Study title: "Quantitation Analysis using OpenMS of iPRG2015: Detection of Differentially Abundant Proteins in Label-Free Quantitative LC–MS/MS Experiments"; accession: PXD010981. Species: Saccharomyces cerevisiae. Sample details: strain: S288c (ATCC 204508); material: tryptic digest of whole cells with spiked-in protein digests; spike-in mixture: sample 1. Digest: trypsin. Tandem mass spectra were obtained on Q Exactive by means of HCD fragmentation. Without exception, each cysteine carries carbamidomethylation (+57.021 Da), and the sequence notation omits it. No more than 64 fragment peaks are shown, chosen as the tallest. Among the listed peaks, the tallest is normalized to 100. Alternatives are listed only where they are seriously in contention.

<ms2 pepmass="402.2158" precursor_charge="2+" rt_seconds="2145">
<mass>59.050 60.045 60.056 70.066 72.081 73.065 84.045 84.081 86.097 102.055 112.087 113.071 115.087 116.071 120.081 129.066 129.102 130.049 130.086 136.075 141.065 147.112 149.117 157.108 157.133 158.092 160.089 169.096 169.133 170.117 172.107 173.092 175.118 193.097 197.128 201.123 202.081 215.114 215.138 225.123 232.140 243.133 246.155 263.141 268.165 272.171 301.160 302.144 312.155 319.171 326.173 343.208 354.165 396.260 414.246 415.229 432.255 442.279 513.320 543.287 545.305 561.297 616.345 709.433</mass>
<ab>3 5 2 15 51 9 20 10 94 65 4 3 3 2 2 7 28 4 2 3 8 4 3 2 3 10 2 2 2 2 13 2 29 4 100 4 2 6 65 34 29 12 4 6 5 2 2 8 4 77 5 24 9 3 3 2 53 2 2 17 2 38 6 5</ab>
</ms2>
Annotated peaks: 60.045 [immonium S], 84.045 [immonium E-H2O], 86.097 [immonium L/I], 102.055 [a1], 112.087 [immonium R-NH3], 157.108 [y1-H2O], 158.092 [y1-NH3], 175.118 [y1], 201.123 [LS internal], 215.114 [y2-NH3], 215.138 [a2], 225.123 [b2-H2O], 232.140 [y2], 243.133 [b2], 301.160 [y3-H2O], 302.144 [y3-NH3], 319.171 [y3], 354.165 [b3-H2O], 414.246 [y4-H2O], 415.229 [y4-NH3], 432.255 [y4], 543.287 [y5-H2O], 561.297 [y5]
Possible peptides:
- ELELSGR: 0.99
Modifications: none | Precursor error: -1.8 ppm | Bond coverage: 5 of 6 | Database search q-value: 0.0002 | Source protein: Adenylosuccinate synthetase (ADE12, P80210) | Protein positions: 118-124 | Taxon: Saccharomyces cerevisiae